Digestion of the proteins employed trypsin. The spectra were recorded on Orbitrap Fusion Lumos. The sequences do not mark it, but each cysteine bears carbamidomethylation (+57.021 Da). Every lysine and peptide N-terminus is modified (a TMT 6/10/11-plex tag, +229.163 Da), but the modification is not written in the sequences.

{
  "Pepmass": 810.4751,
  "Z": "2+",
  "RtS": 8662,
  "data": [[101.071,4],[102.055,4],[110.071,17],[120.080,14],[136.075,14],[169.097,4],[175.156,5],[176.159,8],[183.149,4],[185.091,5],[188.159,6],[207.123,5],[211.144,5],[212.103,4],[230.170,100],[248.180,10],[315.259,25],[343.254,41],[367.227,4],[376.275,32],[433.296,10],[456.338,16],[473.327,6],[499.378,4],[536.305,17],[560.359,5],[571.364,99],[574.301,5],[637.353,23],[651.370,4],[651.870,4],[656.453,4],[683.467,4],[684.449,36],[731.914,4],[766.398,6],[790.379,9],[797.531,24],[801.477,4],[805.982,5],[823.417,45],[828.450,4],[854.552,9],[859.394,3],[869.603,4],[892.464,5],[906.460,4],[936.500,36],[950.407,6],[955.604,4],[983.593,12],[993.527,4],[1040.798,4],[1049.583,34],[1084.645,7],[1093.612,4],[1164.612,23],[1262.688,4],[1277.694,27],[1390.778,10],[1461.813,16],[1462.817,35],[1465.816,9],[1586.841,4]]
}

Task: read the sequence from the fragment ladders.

Precursor m/z 810.4751 at 2+ works out to 1618.936 Da neutral mass.

The y-ion series, read from the C-terminus, with a start of 19.018 (water plus a proton):
y1 376.275: +357.257 = K(+229.16)
y2 536.305: +160.030 = C(+57.02)
y3 637.353: +101.048 = T
y4 766.398: +129.045 = E
y5 823.417: +57.019 = G
y6 936.500: +113.083 = L/I
y7 1049.583: +113.083 = L/I
y8 1164.612: +115.029 = D
y9 1277.694: +113.082 = L/I
Last y -> MH+ (whole peptide): 342.25 = L/I with the terminal +229.16

We read the b series from the N-terminus, starting from a proton (1.007):
b1 343.254: +342.247 = L/I with the terminal +229.16
b2 456.338: +113.084 = L/I
b3 571.364: +115.026 = D
b4 684.449: +113.085 = L/I
b5 797.531: +113.082 = L/I
b6 854.552: +57.021 = G
b7 983.593: +129.041 = E
b8 1084.645: +101.052 = T
From the final b ion to the full peptide (MH+, water subtracted): 517.29 = a gap that fits C(+57.02) + K(+229.16) (order open)

Matched to ILDILGETCK, 1618.937 Da calc. The mass differences alone cannot distinguish L from I.

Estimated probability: 99%
Fragment assignments: 376.275 y1 +K | 536.305 y2 +C | 637.353 y3 +T | 766.398 y4 +E | 823.417 y5 +G | 936.500 y6 +L | 1049.583 y7 +I | 1164.612 y8 +D | 1277.694 y9 +L | 343.254 b1 +I | 456.338 b2 +L | 571.364 b3 +D | 684.449 b4 +I | 797.531 b5 +L | 854.552 b6 +G | 983.593 b7 +E | 1084.645 b8 +T | 574.301 y8-NH3^2 | 315.259 a1 | 656.453 a4 | 955.604 a7 | 801.477 precursor-H2O^2 | 102.055 immonium E | 230.170 whole tag